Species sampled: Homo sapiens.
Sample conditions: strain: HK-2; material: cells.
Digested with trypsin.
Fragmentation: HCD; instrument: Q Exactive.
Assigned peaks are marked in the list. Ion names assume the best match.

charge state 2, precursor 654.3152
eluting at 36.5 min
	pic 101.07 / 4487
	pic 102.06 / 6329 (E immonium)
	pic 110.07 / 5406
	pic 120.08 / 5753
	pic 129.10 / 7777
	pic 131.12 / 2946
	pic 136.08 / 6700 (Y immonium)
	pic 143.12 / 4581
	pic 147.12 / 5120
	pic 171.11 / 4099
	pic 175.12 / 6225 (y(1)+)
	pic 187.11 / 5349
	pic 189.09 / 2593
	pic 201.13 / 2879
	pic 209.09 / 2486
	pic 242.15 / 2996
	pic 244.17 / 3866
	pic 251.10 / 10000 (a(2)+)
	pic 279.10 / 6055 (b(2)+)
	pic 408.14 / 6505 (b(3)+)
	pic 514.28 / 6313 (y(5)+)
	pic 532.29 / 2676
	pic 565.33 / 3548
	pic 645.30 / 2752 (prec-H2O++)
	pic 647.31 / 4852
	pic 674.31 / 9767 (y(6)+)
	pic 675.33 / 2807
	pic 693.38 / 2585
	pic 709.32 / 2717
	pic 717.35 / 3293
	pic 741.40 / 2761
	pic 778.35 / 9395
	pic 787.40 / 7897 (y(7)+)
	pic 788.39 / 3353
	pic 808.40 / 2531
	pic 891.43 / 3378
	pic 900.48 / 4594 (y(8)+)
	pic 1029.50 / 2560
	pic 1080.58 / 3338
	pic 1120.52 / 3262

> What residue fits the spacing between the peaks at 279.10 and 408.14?
The observed gap, 129.04, agrees with the residue mass of glutamate (E), 129.04.

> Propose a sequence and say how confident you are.
DYELLC[+57.0215]PNGAR (99%)

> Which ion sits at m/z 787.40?
At m/z 787.40 the ion is y(7)+, which denotes the last 7 residues (LCPNGAR), charge 1+.

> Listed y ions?
y1, y5, y6, y7 and y8.